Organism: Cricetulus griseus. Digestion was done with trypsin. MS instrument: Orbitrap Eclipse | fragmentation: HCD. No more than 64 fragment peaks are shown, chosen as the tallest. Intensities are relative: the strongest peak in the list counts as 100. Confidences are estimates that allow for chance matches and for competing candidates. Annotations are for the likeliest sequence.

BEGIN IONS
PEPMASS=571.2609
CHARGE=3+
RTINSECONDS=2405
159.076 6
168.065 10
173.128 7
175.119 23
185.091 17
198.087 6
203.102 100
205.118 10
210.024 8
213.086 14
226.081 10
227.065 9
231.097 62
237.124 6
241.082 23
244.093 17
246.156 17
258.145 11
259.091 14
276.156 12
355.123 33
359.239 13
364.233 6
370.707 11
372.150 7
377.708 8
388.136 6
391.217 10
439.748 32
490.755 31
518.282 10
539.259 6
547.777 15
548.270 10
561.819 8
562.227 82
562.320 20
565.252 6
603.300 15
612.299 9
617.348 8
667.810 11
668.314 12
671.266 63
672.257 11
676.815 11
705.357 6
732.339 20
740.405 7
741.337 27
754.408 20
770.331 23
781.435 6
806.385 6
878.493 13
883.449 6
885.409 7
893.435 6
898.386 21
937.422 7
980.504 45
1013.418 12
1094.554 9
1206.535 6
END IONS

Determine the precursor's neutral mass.
Neutral mass: 1710.761 Da; formula: (m/z − 1.00728) × 3.

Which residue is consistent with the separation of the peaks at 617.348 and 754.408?
A difference of 137.060 is observed; it matches histidine (H), residue mass 137.059.

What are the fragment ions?
276.156 [y(2) +EK]; 518.282 [y(4) +EI]; 617.348 [y(5) +V]; 754.408 [y(6) +H]; 377.708 [y(6) 2+]; 883.449 [y(7) +E]; 980.504 [y(8) +P]; 490.755 [y(8) 2+]; 1094.554 [y(9) +N]; 547.777 [y(9) 2+]; 612.299 [y(10) 2+ +E]; 676.815 [y(11) 2+ +E]; 741.337 [y(12) 2+ +E]; 231.097 [b(2) +TE]; 258.145 [y(2)-H2O]; 539.259 [y(9)-NH3 2+]; 603.300 [y(10)-H2O 2+]; 667.810 [y(11)-H2O 2+]; 668.314 [y(11)-NH3 2+]; 732.339 [y(12)-H2O 2+]; 213.086 [b(2)-H2O]; 203.102 [a(2)]; 565.252 [prec-H2O 3+]; 226.081 [int. EN-H2O]; 241.082 [int. EE-H2O]; 244.093 [int. EN]; 259.091 [int. EE]; 388.136 [int. EEE]; 705.357 [int. PEHVEI]

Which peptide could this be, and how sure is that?
TEEEENPEHVEIEK (0.99)

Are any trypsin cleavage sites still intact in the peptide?
Zero.

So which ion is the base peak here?
The peak at m/z 203.102 belongs to a(2), i.e. the first 2 residues (TE), charge 1+, minus CO.